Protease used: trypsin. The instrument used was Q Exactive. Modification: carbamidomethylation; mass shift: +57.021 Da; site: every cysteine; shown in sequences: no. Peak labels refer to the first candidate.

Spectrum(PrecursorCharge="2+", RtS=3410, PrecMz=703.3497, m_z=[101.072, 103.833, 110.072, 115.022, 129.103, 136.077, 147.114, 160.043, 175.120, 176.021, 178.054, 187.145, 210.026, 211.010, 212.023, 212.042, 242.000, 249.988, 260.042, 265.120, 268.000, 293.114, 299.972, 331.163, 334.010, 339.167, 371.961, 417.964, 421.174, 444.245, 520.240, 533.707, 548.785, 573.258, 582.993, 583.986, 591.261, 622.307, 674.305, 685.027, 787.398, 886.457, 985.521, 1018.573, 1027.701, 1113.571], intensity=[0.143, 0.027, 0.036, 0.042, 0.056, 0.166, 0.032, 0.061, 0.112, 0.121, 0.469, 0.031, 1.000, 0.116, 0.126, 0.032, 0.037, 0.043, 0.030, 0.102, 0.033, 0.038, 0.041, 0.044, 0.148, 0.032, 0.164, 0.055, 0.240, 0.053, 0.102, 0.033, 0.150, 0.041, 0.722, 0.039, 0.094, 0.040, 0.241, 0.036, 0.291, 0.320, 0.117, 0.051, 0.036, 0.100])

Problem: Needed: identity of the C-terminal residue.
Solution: It is arginine (R).

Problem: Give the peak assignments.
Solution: 175.120 is y1, 573.258 is y4, 674.305 is y5, 787.398 is y6, 886.457 is y7, 985.521 is y8, 1113.571 is y9, 293.114 is b2, 421.174 is b3, 520.240 is b4, 548.785 is y9-NH3 2+, 265.120 is a2, 101.072 is imm. Q, 110.072 is imm. H, 136.077 is imm. Y

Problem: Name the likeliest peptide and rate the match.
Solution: YEQVVLTHTCR - 0.99